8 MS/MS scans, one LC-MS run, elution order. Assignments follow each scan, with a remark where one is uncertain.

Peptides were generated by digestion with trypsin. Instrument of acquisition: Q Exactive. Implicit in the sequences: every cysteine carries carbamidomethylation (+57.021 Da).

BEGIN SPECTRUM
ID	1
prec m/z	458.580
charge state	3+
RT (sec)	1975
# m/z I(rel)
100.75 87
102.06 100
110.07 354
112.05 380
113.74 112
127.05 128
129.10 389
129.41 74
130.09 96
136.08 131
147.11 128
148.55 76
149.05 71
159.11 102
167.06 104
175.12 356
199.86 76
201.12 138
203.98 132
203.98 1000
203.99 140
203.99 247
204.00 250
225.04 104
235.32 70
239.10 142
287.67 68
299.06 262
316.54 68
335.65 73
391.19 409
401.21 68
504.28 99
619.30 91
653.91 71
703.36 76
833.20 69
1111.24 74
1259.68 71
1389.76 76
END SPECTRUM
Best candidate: unidentified
Observed mass: 1372.718 Da

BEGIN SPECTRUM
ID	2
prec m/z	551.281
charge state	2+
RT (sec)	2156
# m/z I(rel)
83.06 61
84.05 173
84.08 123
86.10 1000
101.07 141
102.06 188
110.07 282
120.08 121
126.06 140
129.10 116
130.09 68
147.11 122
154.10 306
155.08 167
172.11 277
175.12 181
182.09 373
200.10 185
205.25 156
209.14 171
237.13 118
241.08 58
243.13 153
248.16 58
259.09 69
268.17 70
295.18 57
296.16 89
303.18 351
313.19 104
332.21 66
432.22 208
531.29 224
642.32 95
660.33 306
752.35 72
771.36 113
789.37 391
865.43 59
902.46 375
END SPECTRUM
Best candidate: LAQEVEEQR (confidence 75%); or LAQEEVEQR (confidence 5%); or something unlisted (confidence 20%)
The peaks leave doubt about the order of one residue pair.
Observed mass: 1100.547 Da
Fragment assignments, taking the likeliest candidate: 84.05 (immonium E-18), 86.10 (immonium L/I), 101.07 (immonium Q), 102.06 (immonium E), 175.12 (y(1)), 295.18 (b(3)-18), 296.16 (b(3)-17), 303.18 (y(2)), 313.19 (b(3)), 432.22 (y(3)), 642.32 (y(5)-18), 660.33 (y(5)), 771.36 (y(6)-18), 789.37 (y(6))

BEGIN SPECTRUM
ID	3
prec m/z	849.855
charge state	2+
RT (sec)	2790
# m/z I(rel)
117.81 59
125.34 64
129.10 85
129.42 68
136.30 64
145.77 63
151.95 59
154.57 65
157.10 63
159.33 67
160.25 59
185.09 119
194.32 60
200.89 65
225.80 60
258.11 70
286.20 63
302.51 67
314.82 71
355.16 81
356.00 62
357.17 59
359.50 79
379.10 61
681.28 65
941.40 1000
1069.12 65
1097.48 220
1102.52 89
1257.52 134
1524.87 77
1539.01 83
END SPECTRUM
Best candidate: SPEQCGVPYSCCVR (confidence 90%)
Calculated monoisotopic mass: 1697.6960 Da
Backbone bonds with an ion: 5 of 13
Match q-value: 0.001
Observed mass: 1697.695 Da
Order not fixed by the main ion series: S1-P2, E3-Q4, G6-V7, P8-Y9, S10-R14
Fragment assignments: 157.10 (a(2)), 185.09 (b(2)), 258.11 (int(EQ)), 355.16 (int(PEQ)), 681.28 (y(5)), 941.40 (y(7)), 1097.48 (y(9)), 1257.52 (y(10))

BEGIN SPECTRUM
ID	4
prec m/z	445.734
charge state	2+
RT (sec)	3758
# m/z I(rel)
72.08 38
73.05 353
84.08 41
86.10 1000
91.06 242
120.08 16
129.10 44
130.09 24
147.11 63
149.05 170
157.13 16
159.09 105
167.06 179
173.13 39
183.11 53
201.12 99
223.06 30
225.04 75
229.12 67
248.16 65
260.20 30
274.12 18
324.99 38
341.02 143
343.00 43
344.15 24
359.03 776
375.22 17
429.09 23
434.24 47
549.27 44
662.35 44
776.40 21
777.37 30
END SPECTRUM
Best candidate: LDIDWTK (confidence 98%)
Calculated monoisotopic mass: 889.4545 Da
Backbone bonds with an ion: 6 of 6
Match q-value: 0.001
Observed mass: 889.453 Da
Order not fixed by the main ion series: none
Fragment assignments: 84.08 (immonium K-17), 86.10 (immonium L/I), 129.10 (y(1)-18), 130.09 (y(1)-17), 147.11 (y(1)), 159.09 (immonium W), 201.12 (a(2)), 229.12 (b(2)), 248.16 (y(2)), 344.15 (int(DID)), 434.24 (y(3)), 549.27 (y(4)), 662.35 (y(5)), 777.37 (y(6))

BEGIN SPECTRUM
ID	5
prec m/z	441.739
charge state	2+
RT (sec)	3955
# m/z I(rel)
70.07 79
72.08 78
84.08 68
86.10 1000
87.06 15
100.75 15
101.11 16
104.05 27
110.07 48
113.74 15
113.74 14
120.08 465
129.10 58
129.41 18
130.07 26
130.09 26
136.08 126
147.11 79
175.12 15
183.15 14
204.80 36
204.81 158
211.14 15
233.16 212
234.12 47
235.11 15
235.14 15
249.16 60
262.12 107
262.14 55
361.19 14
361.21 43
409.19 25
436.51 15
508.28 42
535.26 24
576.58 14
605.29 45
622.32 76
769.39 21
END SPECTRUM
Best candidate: LFNFVDK (confidence 98%)
Calculated monoisotopic mass: 881.4647 Da
Backbone bonds with an ion: 6 of 6
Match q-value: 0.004
Observed mass: 881.463 Da
Order not fixed by the main ion series: none
Fragment assignments: 72.08 (immonium V), 84.08 (immonium K-17), 86.10 (immonium L/I), 87.06 (immonium N), 101.11 (immonium K), 120.08 (immonium F), 129.10 (y(1)-18), 130.09 (y(1)-17), 147.11 (y(1)), 233.16 (a(2)), 234.12 (int(FN-28)), 262.12 (int(FN)), 262.14 (y(2)), 361.19 (int(NFV)), 361.21 (y(3)), 409.19 (int(FNF)), 508.28 (y(4)), 605.29 (y(5)-17), 622.32 (y(5)), 769.39 (y(6))

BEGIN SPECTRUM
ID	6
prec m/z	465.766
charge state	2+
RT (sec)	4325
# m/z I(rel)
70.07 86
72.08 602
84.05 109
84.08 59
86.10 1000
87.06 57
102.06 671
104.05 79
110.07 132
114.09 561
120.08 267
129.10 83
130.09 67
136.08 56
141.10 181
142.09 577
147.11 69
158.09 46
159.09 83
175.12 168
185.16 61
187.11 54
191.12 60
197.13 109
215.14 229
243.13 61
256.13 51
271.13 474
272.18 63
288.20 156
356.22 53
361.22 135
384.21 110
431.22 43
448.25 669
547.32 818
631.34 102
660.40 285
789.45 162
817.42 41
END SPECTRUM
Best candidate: not identified
Observed mass: 929.517 Da

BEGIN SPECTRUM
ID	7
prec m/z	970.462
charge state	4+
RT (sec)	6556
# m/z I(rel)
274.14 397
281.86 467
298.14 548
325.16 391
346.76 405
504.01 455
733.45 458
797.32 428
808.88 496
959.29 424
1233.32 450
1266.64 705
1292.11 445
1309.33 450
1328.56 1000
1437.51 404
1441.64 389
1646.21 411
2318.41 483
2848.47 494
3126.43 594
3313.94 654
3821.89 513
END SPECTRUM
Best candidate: no reliable match
Observed mass: 3877.819 Da

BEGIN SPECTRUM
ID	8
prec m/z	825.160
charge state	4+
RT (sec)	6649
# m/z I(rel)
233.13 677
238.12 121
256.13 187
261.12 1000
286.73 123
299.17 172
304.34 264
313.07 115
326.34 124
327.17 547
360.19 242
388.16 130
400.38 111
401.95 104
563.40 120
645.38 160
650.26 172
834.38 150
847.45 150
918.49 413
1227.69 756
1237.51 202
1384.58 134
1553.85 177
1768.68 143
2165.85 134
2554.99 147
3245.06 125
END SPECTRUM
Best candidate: no peptide assigned
Observed mass: 3296.611 Da